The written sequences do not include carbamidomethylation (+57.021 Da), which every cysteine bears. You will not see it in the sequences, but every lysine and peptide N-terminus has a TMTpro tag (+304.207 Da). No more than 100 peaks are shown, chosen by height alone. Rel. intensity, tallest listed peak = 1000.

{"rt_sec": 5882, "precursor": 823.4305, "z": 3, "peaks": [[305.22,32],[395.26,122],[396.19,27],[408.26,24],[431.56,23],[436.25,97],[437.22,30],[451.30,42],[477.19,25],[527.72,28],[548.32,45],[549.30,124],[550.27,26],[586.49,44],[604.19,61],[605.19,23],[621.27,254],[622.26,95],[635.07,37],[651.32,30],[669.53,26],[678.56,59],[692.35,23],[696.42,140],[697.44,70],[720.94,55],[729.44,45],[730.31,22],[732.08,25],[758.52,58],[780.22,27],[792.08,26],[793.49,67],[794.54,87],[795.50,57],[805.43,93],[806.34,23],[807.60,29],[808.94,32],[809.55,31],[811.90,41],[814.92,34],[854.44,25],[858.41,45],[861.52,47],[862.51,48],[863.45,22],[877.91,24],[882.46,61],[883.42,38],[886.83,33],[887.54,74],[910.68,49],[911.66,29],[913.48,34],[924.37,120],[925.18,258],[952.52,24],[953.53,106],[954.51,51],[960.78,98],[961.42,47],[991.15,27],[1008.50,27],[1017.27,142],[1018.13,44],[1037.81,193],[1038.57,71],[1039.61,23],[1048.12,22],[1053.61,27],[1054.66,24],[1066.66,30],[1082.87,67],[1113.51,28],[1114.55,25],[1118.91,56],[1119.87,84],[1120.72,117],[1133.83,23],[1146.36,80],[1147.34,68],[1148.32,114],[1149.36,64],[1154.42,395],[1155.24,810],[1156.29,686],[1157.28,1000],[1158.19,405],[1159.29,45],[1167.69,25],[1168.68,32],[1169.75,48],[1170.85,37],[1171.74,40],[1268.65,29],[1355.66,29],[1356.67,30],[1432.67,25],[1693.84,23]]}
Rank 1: MLFWACSTNKPEGYR (confident, 99%)
Formula: C99[13C]14H172N24[15N]4O29S2
Theoretical neutral mass: 2467.2638 Da
Matched intensity: 25%
Fragment ions: y3 at 395.26 | y5 at 621.27 | y6 at 1053.61 | y7 at 1167.69 | y8 at 1268.65 | y9 at 1355.66 | y10 2+ at 758.52 | y13 2+ at 960.78 | y14 2+ at 1017.27 | b1 at 436.25 | b2 at 549.30 | b3 at 696.42 | b4 at 882.46 | b5 at 953.53 | b6 at 1113.51 | b8 2+ at 651.32 | b10 2+ at 924.37 | b12 2+ at 1037.81 | a1 at 408.26 | y3 isotope at 396.19 | b1 isotope at 437.22 | b2 isotope at 550.27 | y5 isotope at 622.26 | b3 isotope at 697.44 | b4 isotope at 883.42 | b5 isotope at 954.51 | b6 isotope at 1114.55 | y9 isotope at 1356.67

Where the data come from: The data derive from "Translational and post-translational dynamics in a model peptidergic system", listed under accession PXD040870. The analysed material came from Rattus norvegicus. Experimental condition: strain: Sprague Dawley; material: supraoptic nucleus (neuronal cell bodies); group: treatments mixed within TMT plex: control and 48 h water deprivation; fraction: 13. The protease here was trypsin. Spectra from Orbitrap Fusion Lumos, fragmentation method CID. Fragment masses are of low resolution, good to about 0.5 m/z.